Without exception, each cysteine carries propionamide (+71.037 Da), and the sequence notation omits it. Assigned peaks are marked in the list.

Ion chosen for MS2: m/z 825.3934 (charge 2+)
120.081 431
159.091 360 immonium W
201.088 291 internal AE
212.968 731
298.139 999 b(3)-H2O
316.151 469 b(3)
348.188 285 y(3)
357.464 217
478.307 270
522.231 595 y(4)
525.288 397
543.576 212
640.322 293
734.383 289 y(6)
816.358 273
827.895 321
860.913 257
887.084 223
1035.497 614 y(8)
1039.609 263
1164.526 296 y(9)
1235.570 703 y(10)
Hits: {"DSIVAEWDLVCNSK": "99%"}
Modifications: only the fixed ones | Theoretical neutral mass: 1648.7767 Da | Precursor error: -2.7 ppm | Bonds covered: 7 of 13

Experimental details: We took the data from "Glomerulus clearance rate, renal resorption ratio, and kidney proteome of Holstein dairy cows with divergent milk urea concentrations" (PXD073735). The material is from Bos taurus. Experimental condition: strain: German Holstein; material: kidney cortex and medulla; medium: total mixed ration, 15% crude protein. Protein digestion was performed with trypsin. Source instrument: Q Exactive HF.